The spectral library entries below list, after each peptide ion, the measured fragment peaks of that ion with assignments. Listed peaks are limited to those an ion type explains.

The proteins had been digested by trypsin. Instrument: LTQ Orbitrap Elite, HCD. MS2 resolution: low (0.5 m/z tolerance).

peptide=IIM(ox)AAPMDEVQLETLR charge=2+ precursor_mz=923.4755
m/z:175.07 intensity:9 assignment:y1
m/z:199.19 intensity:13 assignment:a2
m/z:227.18 intensity:17 assignment:b2
m/z:374.23 intensity:25 assignment:b3
m/z:445.18 intensity:17 assignment:b4
m/z:500.29 intensity:8 assignment:y4-H2O
m/z:516.29 intensity:8 assignment:b5
m/z:631.54 intensity:12 assignment:y5
m/z:759.66 intensity:12 assignment:y6
m/z:1102.59 intensity:10 assignment:y9
m/z:1330.74 intensity:100 assignment:y11
m/z:1331.74 intensity:54 assignment:y11 13C
m/z:1401.81 intensity:15 assignment:y12
m/z:1472.83 intensity:13 assignment:y13
Match probability: 0.99

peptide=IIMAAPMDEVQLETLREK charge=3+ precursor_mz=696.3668
m/z:199.21 intensity:53 assignment:a2
m/z:227.13 intensity:19 assignment:b2
m/z:358.31 intensity:6 assignment:b3
m/z:429.27 intensity:5 assignment:b4
m/z:530.09 intensity:11 assignment:y13+++
m/z:646.34 intensity:10 assignment:y5
m/z:746.04 intensity:14 assignment:y12++
m/z:775.55 intensity:8 assignment:y6
m/z:794.73 intensity:86 assignment:y13++
m/z:830.19 intensity:37 assignment:y14++
m/z:865.59 intensity:41 assignment:y15++
m/z:888.60 intensity:10 assignment:y7
m/z:931.32 intensity:100 assignment:y16++
m/z:1016.64 intensity:9 assignment:y8
m/z:1115.76 intensity:7 assignment:y9
m/z:1587.85 intensity:5 assignment:y13
Match probability: 0.99

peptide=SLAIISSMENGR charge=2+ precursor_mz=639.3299
m/z:157.10 intensity:14 assignment:y1-H2O
m/z:173.10 intensity:40 assignment:a2
m/z:201.13 intensity:48 assignment:b2
m/z:272.18 intensity:86 assignment:b3
m/z:357.26 intensity:21 assignment:a4
m/z:385.25 intensity:40 assignment:b4
m/z:475.33 intensity:12 assignment:y4
m/z:606.36 intensity:14 assignment:y5
m/z:693.37 intensity:26 assignment:y6
m/z:780.38 intensity:97 assignment:y7
m/z:781.34 intensity:33 assignment:y7 13C
m/z:893.49 intensity:100 assignment:y8
m/z:894.49 intensity:32 assignment:y8 13C
m/z:1006.56 intensity:21 assignment:y9
m/z:1077.60 intensity:24 assignment:y10
Match probability: 0.99